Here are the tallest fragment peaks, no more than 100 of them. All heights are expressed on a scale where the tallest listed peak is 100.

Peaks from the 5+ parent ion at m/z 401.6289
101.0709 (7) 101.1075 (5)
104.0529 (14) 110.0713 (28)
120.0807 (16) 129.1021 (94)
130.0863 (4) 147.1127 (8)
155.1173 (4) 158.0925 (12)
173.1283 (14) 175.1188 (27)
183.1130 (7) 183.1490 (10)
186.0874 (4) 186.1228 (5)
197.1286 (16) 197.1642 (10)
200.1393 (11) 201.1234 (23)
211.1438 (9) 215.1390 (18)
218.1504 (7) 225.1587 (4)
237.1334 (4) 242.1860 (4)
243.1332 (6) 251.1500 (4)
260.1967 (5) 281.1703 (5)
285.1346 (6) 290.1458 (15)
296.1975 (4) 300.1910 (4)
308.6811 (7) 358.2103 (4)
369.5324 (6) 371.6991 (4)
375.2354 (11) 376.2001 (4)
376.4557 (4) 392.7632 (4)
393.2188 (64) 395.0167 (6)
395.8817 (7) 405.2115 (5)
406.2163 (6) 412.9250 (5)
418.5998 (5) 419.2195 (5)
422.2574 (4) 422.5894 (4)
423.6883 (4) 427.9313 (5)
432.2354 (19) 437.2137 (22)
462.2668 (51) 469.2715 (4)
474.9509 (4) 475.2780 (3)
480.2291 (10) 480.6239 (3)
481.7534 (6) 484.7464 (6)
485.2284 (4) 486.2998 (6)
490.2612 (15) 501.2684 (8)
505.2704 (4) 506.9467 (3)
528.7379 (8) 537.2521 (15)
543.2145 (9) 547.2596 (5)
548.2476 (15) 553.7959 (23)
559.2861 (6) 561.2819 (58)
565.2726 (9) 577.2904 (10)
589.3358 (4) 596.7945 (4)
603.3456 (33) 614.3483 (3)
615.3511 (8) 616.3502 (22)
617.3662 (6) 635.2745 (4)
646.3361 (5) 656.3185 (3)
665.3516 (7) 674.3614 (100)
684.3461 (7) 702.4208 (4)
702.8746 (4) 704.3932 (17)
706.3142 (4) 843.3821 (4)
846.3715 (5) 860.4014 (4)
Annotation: Q immonium (101.0709); a1 (101.1075); H immonium (110.0713); F immonium (120.0807); y1-NH3 (158.0925); y1 (175.1188); b2-NH3 (183.1130); b2 (200.1393); y2 (290.1458); b4 (358.2103); b12³⁺ (427.9313); y3 (437.2137); b5-NH3 (469.2715); b14³⁺ (480.6239); b5 (486.2998); y13³⁺ (506.9467); y4-H2O (547.2596); y4-NH3 (548.2476); y4 (565.2726); y10-NH3²⁺ (596.7945); y5-NH3 (635.2745); y11-NH3²⁺ (646.3361); y12-NH3²⁺ (702.8746); y6-NH3 (706.3142); y7-NH3 (843.3821); y7 (860.4014)
Hits:
- KATGKPLVVHLHASQFDR [almost certain, 99%]
Modifications: none
Calculated mass: 2003.1065 Da
Precursor error: +0.8 ppm
Intensity explained: 20%
Backbone bonds with an ion: 9 of 17
Protein match: starch synthase (Amuc_1869, B2UN72)
Residues whose order the peaks leave open: K1-A2, T3-G4, P6-L11, A13-S14

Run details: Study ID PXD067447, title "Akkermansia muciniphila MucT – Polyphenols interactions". Organism(s): Akkermansia muciniphila ATCC BAA-835. Sample conditions: strain: MucT (ATCC BAA-835); material: cells; medium: basal medium; treatment: vehicle control; time: 12 h. Enzyme used for proteolysis: trypsin. Tandem mass spectra were obtained on Orbitrap Exploris 480 by means of HCD fragmentation.